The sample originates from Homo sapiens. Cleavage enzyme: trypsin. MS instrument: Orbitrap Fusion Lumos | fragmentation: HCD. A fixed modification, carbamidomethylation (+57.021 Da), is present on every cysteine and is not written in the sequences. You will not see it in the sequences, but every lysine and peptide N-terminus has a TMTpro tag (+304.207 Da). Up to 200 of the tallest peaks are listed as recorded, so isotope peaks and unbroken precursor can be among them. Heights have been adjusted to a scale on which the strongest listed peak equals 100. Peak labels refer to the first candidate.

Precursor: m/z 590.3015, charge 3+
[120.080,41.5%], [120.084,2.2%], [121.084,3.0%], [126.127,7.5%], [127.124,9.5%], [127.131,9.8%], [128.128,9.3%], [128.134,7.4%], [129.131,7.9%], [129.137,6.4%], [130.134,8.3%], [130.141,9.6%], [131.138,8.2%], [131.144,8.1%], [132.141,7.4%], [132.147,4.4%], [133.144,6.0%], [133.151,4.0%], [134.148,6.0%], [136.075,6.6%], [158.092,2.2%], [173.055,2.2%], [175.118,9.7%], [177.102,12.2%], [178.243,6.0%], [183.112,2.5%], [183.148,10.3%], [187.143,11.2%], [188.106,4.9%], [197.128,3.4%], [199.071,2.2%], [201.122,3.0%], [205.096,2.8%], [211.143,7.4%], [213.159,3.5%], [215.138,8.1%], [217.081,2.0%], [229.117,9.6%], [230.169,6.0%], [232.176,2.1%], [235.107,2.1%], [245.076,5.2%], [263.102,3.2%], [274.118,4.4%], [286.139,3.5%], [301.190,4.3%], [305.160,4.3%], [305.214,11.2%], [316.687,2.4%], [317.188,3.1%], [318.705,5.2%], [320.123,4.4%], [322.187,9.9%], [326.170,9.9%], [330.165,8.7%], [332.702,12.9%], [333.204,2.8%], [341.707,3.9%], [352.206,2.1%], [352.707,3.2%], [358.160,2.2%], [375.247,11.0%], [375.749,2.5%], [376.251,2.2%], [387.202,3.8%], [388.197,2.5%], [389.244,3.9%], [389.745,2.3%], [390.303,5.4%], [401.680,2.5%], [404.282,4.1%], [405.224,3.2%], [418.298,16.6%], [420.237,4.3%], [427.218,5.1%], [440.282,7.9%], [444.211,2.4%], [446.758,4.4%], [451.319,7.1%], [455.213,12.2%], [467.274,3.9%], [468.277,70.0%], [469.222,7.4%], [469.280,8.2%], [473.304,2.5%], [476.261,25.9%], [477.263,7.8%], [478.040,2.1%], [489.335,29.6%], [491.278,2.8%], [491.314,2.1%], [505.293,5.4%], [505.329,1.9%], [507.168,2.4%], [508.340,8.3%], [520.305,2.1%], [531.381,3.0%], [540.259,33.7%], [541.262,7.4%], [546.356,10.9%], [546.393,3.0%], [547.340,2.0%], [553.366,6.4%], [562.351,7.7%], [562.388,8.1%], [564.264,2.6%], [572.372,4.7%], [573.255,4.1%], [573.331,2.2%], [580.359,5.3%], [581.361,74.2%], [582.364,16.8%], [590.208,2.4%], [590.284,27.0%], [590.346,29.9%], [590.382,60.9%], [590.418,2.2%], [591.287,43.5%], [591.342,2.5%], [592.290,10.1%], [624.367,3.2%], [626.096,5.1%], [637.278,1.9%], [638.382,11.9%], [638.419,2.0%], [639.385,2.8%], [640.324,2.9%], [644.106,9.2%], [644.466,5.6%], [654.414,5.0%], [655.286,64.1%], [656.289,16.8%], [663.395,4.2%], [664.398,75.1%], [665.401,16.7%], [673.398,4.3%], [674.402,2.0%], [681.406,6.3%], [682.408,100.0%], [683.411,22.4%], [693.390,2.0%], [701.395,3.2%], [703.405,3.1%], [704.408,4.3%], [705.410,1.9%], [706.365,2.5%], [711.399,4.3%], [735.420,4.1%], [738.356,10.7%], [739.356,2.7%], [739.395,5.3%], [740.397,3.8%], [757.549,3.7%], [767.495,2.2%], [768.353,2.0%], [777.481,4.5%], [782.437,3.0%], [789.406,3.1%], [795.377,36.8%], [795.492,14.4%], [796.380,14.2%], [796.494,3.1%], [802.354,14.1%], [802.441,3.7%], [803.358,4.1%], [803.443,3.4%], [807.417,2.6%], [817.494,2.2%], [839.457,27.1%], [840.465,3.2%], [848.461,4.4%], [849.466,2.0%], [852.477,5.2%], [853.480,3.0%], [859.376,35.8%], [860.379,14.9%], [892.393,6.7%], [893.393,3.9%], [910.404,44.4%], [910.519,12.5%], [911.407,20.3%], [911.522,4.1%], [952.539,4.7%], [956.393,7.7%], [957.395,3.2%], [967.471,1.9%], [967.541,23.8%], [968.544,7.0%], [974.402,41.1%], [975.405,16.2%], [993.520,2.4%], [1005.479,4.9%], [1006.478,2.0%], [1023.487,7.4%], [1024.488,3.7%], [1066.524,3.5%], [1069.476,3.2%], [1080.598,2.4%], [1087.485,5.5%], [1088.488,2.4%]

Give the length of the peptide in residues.
12 residues.

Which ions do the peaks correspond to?
m/z 682.408: b3
m/z 664.398: b3-H2O
m/z 581.361: b2
m/z 468.277: b1
m/z 655.286: y5
m/z 910.404: y8-CH4SO
m/z 591.287: y5-CH4SO
m/z 120.080: immonium F
m/z 974.402: y8
m/z 795.377: y7-CH4SO
m/z 859.376: y7
m/z 540.259: y4
m/z 476.261: y4-CH4SO
m/z 967.541: b6
m/z 683.411: b3 isotope
m/z 911.407: y8-CH4SO isotope
m/z 582.364: b2 isotope
m/z 656.289: y5 isotope
m/z 665.401: b3-H2O isotope
m/z 975.405: y8 isotope
m/z 860.379: y7 isotope
m/z 795.492: b4
m/z 796.380: y7-CH4SO isotope
m/z 802.354: y6
m/z 910.519: b5
m/z 177.102: int(GF-CO)
m/z 187.143: int(LT-CO)
m/z 305.214: intact tag
m/z 738.356: y6-CH4SO
m/z 592.290: y5-CH4SO isotope
m/z 322.187: y2
m/z 127.131: tag reporter
m/z 175.118: y1
m/z 130.141: tag reporter
m/z 229.117: int(LD)
m/z 127.124: tag reporter
m/z 128.128: tag reporter
m/z 330.165: int(TLD)
m/z 130.134: tag reporter
m/z 131.138: tag reporter
m/z 469.280: b1 isotope
m/z 215.138: int(LT)
m/z 131.144: tag reporter
m/z 129.131: tag reporter
m/z 440.282: a1
m/z 477.263: y4-CH4SO isotope
m/z 956.393: y8-H2O
m/z 126.127: tag reporter
m/z 1023.487: y9-CH4SO
m/z 541.262: y4 isotope
m/z 132.141: tag reporter
m/z 128.134: tag reporter
m/z 469.222: y3
m/z 968.544: b6 isotope
m/z 136.075: immonium Y
m/z 129.137: tag reporter
m/z 553.366: a2
m/z 133.144: tag reporter
m/z 134.148: tag reporter
m/z 1087.485: y9
m/z 654.414: a3
m/z 777.481: b4-H2O
m/z 132.147: tag reporter
m/z 320.123: int(DGF)
m/z 305.160: y2-NH3
m/z 803.358: y6 isotope
m/z 911.522: b5 isotope
m/z 133.151: tag reporter
m/z 1024.488: y9-CH4SO isotope
m/z 286.139: int(LDG)
m/z 197.128: int(LT-H2O)
m/z 405.224: y3-CH4SO
m/z 957.395: y8-H2O isotope
m/z 1069.476: y9-H2O
m/z 263.102: int(FD)
m/z 796.494: b4 isotope
m/z 201.122: int(LD-CO)
m/z 121.084: immonium F isotope
m/z 205.096: int(GF)
m/z 739.356: y6-CH4SO isotope
m/z 401.680: y6++
m/z 1088.488: y9 isotope
m/z 767.495: a4
m/z 158.092: y1-NH3
m/z 173.055: int(DG)
m/z 235.107: int(FD-CO)
m/z 637.278: y5-H2O

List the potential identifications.
YLTLDGFDAM[+15.9949]FR (very strong, 99%)

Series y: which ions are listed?
y1, y2, y3, y4, y5, y6, y7, y8 and y9.